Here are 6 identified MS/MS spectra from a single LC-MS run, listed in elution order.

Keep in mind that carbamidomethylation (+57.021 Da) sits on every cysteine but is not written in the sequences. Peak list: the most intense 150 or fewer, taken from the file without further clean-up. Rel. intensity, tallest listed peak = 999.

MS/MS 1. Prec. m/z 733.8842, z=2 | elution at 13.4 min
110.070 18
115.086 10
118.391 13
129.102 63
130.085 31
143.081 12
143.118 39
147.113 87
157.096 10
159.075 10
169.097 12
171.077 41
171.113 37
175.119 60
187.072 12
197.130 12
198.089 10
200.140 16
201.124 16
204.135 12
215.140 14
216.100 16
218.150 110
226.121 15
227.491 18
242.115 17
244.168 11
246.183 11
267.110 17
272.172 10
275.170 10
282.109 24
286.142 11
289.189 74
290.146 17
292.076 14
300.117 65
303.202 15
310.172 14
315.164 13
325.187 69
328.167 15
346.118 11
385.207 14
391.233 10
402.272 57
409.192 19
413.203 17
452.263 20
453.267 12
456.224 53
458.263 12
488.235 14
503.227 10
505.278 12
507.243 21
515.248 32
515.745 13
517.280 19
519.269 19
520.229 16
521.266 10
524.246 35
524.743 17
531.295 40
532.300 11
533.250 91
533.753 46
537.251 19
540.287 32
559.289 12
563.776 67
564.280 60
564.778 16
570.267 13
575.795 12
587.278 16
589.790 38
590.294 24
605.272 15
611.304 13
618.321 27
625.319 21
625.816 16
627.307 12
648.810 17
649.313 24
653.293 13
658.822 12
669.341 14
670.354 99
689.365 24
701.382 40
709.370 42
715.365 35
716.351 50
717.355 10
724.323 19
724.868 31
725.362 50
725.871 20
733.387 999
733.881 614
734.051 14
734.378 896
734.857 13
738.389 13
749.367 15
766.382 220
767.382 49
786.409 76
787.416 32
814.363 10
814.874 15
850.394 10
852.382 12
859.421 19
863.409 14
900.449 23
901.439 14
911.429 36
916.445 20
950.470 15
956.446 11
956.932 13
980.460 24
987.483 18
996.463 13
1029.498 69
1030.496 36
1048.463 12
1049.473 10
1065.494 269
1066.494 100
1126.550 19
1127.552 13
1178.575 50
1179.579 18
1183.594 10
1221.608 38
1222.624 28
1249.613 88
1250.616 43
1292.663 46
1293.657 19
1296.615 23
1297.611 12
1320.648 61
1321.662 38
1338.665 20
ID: RPQASPEPSDLAAK
Est. probability: 0.99
Elemental formula: C62H103N19O22
Explained intensity: 52%
Bonds covered: 7 of 13
Fragment ions: 115.09 internal AA-CO, 129.10 y1-H2O, 130.09 y1-NH3, 143.08 internal AA, 147.11 y1, 159.08 internal AS, 200.14 y2-H2O, 201.12 y2-NH3, 218.15 y2, 282.11 internal PSD-H2O, 289.19 y3, 300.12 internal PSD, 402.27 y4, 413.20 internal PSDL, 524.25 b10-H2O++, 524.74 b10-H2O++ isotope, 533.25 b10++, 533.75 b10++ isotope, 540.29 b5, 589.79 b11++, 590.29 b11++ isotope, 625.32 b12++, 625.82 b12++ isotope, 701.38 y7, 724.87 precursor-H2O++, 725.36 precursor-NH3++, 733.88 precursor++, 734.38 precursor++ isotope, 738.39 a7, 766.38 b7, 767.38 b7 isotope, 950.47 b9, 1048.46 b10-NH3, 1049.47 b10-NH3 isotope, 1065.49 b10, 1066.49 b10 isotope, 1178.58 b11, 1179.58 b11 isotope, 1249.61 b12, 1250.62 b12 isotope, 1292.66 a13, 1293.66 a13 isotope, 1320.65 b13, 1321.66 b13 isotope

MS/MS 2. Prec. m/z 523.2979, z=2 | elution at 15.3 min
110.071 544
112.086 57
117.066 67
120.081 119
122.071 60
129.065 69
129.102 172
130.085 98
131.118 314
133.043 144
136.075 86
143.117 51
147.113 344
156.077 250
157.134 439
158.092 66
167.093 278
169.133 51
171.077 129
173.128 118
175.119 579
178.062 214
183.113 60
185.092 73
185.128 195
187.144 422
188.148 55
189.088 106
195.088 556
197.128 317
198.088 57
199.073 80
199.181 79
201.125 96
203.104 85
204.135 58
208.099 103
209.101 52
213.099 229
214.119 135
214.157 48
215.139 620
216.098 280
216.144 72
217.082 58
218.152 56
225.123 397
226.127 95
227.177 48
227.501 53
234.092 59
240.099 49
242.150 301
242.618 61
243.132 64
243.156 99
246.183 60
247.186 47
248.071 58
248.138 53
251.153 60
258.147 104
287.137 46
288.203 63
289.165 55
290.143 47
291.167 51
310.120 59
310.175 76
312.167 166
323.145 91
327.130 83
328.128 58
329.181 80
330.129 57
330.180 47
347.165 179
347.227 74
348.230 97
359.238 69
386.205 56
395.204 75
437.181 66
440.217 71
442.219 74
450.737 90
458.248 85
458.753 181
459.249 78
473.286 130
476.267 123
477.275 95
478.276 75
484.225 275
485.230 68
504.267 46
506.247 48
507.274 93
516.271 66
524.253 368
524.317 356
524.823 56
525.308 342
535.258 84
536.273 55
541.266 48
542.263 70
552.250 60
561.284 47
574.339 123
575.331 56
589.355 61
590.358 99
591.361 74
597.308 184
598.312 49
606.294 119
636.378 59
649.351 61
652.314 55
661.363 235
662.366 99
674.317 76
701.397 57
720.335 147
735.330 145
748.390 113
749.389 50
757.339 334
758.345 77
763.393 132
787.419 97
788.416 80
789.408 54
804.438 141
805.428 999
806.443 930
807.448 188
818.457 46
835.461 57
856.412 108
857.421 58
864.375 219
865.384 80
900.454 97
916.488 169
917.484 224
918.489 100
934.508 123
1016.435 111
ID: LQSQIETVK
Est. probability: 0.90
Elemental formula: C45H80N12O16
Explained intensity: 12%
Bonds covered: 7 of 8
Fragment ions: 129.10 y1-H2O, 130.09 y1-NH3, 147.11 y1, 214.16 a2, 225.12 b2-NH3, 226.13 b2-NH3 isotope, 242.15 b2, 243.16 b2 isotope, 246.18 y2, 329.18 b3, 347.23 y3, 440.22 b4-NH3, 458.25 y8-NH3++, 476.27 y4, 589.36 y5, 787.42 y7-NH3, 788.42 y7-NH3 isotope, 804.44 y7

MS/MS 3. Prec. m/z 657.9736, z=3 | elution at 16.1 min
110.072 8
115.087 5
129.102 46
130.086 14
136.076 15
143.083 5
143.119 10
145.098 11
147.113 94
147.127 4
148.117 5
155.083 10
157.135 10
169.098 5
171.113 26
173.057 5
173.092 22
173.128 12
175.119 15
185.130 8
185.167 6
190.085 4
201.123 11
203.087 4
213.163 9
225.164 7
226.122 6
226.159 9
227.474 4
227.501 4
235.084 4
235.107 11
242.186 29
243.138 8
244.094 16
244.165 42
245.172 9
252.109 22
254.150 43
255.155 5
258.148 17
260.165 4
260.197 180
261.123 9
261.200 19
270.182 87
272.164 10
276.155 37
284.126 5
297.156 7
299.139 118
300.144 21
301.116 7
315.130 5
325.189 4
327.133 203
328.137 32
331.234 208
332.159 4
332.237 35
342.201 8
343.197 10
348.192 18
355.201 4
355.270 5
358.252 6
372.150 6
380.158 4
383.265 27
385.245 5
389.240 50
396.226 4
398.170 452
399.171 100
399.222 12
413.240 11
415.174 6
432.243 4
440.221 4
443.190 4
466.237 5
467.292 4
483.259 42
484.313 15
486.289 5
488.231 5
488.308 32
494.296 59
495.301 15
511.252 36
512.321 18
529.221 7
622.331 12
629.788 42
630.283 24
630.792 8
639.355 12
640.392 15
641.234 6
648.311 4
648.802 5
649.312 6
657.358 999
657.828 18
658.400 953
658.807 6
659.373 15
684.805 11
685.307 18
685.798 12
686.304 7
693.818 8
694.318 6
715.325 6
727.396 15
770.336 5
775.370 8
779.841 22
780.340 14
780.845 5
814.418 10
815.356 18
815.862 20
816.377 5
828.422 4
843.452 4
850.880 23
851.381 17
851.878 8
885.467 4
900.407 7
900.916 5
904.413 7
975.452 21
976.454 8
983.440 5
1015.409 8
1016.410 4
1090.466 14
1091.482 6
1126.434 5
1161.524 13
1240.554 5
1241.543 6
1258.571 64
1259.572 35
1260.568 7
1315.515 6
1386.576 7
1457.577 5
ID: ATVAAGDQPADAEMRDEPK
Est. probability: 0.99
Elemental formula: C80H130N24O32S
Explained intensity: 15%
Bonds covered: 14 of 18
Fragment ions: 129.10 y1-H2O, 130.09 y1-NH3, 145.10 a2, 147.11 y1, 148.12 y1 isotope, 155.08 b2-H2O, 173.09 b2, 244.09 internal AGD, 244.17 y2, 254.15 b3-H2O, 255.16 b3-H2O isotope, 272.16 b3, 284.13 internal PAD, 297.16 internal QPA, 315.13 internal AAGD, 325.19 b4-H2O, 343.20 b4, 355.20 y3-H2O, 372.15 internal AGDQ, 396.23 b5-H2O, 488.23 y4, 629.79 y11++, 684.81 y12-H2O++, 685.31 y12-NH3++, 693.82 y12++, 694.32 y12++ isotope, 775.37 y6, 779.84 y14++, 780.34 y14++ isotope, 780.85 y14++ 2nd isotope, 815.36 y15++, 815.86 y15++ isotope, 850.88 y16++, 851.38 y16++ isotope, 851.88 y16++ 2nd isotope, 900.41 y17++, 900.92 y17++ isotope, 904.41 y7, 975.45 y8, 976.45 y8 isotope, 1090.47 y9, 1161.52 y10, 1240.55 y11-H2O, 1241.54 y11-NH3, 1258.57 y11, 1259.57 y11 isotope, 1260.57 y11 2nd isotope

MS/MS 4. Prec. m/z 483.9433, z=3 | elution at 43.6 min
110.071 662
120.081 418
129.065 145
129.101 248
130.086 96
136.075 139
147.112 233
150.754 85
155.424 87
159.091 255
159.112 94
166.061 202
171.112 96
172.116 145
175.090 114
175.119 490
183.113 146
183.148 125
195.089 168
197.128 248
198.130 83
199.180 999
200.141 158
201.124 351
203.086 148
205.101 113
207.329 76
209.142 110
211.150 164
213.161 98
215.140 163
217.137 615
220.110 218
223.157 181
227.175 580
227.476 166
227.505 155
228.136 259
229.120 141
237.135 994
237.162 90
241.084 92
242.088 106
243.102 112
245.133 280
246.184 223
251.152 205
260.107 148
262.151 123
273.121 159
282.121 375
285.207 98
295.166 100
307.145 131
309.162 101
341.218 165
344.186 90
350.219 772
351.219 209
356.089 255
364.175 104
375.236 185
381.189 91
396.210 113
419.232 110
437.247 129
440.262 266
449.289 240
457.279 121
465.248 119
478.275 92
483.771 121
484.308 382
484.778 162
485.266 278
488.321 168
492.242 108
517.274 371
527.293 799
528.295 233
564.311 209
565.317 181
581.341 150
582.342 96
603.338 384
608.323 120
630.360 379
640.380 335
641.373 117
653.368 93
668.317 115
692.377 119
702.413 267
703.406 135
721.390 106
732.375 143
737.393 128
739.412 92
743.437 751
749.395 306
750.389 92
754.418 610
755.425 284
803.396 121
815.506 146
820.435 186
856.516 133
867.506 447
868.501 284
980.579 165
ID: QQQLHIVDLLSR
Est. probability: 0.90
Elemental formula: C63H108N20O19
Explained intensity: 11%
Bonds covered: 7 of 11
Fragment ions: 110.07 immonium H, 175.12 y1, 262.15 y2, 309.16 b5-H2O++, 375.24 y3, 478.28 precursor-NH3+++, 488.32 y4, 603.34 y5, 702.41 y6, 815.51 y7

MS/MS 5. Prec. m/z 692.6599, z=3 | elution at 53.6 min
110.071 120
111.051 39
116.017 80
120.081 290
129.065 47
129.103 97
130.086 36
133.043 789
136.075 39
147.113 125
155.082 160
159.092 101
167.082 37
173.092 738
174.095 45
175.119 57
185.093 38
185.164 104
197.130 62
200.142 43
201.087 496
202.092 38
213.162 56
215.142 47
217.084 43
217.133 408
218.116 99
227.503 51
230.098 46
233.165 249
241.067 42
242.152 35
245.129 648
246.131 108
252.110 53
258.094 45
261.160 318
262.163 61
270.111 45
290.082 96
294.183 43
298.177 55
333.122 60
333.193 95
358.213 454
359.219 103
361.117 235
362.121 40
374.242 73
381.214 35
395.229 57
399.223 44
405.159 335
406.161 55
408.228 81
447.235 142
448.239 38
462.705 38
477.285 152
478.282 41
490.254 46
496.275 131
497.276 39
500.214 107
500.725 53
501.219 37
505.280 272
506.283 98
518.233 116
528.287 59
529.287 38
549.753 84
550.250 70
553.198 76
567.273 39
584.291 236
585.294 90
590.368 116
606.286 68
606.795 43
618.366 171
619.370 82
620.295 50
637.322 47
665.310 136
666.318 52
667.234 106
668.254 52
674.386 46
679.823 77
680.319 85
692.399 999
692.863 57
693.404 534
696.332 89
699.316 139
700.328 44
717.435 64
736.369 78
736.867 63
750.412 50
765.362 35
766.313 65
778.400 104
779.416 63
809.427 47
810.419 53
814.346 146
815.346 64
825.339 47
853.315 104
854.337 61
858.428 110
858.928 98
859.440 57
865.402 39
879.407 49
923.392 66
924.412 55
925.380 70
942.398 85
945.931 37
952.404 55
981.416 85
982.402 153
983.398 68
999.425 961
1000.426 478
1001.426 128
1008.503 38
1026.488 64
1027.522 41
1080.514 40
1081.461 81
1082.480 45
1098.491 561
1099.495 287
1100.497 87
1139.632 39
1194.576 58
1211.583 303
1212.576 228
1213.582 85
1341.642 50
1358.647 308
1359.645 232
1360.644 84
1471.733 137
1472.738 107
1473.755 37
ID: AECPFLFLVGQDDHNWK
Est. probability: 0.99
Elemental formula: C95H134N24O27S
Explained intensity: 68%
Bonds covered: 14 of 16
Fragment ions: 110.07 immonium H, 120.08 immonium F, 129.10 y1-H2O, 130.09 y1-NH3, 133.04 immonium C(cam), 147.11 y1, 159.09 immonium W, 173.09 a2, 174.10 a2 isotope, 201.09 b2, 202.09 b2 isotope, 217.13 internal PF-CO, 233.17 internal FL-CO, 245.13 internal PF, 246.13 internal PF isotope, 252.11 internal HN, 261.16 internal FL, 262.16 internal FL isotope, 290.08 internal EC, 333.12 a3, 333.19 y2, 358.21 internal PFL, 359.22 internal PFL isotope, 361.12 b3, 362.12 b3 isotope, 374.24 internal LFL, 405.16 internal CPF, 406.16 internal CPF isotope, 408.23 internal FLF, 447.24 y3, 448.24 y3 isotope, 462.71 y7-H2O++, 500.21 y8++, 505.28 internal PFLF, 506.28 internal PFLF isotope, 549.75 y9++, 550.25 y9++ isotope, 567.27 y4-NH3, 584.29 y4, 585.29 y4 isotope, 606.29 y10++, 618.37 internal PFLFL, 619.37 internal PFLFL isotope, 679.82 y11++, 680.32 y11++ isotope, 699.32 y5, 717.44 internal PFLFLV, 736.37 y12++, 736.87 y12++ isotope, 814.35 y6, 815.35 y6 isotope, 858.43 y14++, 858.93 y14++ isotope, 865.40 b7, 925.38 y7-NH3, 942.40 y7, 981.42 y8-H2O, 982.40 y8-NH3, 983.40 y8-NH3 isotope, 999.43 y8, 1000.43 y8 isotope, 1001.43 y8 2nd isotope, 1081.46 y9-NH3, 1098.49 y9, 1099.50 y9 isotope, 1100.50 y9 2nd isotope, 1211.58 y10, 1358.65 y11, 1359.65 y11 isotope, 1360.64 y11 2nd isotope, 1471.73 y12, 1472.74 y12 isotope

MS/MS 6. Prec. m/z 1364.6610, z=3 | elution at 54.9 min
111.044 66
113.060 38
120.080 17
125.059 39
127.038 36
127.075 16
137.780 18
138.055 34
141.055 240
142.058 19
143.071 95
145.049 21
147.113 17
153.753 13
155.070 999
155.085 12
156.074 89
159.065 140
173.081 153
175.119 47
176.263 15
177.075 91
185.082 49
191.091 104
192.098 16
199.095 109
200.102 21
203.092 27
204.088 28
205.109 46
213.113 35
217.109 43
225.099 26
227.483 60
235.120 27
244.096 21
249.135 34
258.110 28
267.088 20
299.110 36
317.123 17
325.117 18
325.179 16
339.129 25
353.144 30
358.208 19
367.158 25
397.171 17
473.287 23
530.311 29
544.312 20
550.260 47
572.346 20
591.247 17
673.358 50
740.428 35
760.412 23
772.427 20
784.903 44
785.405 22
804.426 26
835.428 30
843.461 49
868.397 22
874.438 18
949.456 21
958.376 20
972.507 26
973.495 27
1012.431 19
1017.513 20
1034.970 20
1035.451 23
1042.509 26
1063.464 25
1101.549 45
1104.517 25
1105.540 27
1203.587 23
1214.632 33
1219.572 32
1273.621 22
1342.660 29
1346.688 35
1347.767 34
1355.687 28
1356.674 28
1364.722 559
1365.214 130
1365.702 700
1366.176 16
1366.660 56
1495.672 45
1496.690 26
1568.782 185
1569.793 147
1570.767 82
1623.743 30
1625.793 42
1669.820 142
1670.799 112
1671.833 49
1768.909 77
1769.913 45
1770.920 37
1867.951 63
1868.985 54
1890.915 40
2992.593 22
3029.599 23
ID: SHPLDPINTEDFEQECGVGVVVTPEQIEEAVEAAINR
Est. probability: 0.99
Elemental formula: C175H275N47O64S
Explained intensity: 21%
Bonds covered: 23 of 36
Fragment ions: 120.08 immonium F, 175.12 y1, 225.10 b2, 473.29 y4, 544.31 y5, 550.26 b5, 673.36 y6, 760.41 b7, 772.43 y7, 784.90 y14++, 785.41 y14++ isotope, 835.43 y15++, 843.46 y8, 874.44 b8, 972.51 y9, 1034.97 b18++, 1063.46 b19++, 1101.55 y10, 1104.52 b10, 1214.63 y11, 1219.57 b11, 1495.67 b13, 1568.78 y14, 1569.79 y14 isotope, 1623.74 b14, 1669.82 y15, 1768.91 y16, 1769.91 y16 isotope, 1770.92 y16 2nd isotope, 1867.95 y17

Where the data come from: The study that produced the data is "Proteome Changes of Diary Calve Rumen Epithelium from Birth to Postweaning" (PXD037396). The sample comes from Bos taurus. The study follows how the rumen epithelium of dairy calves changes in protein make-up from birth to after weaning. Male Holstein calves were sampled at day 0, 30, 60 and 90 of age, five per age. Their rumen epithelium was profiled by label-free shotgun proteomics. Experimental condition: strain: Holstein; material: rumen epithelium. The digestion used trypsin. The instrument in this experiment was Q Exactive HF; ions were fragmented by HCD.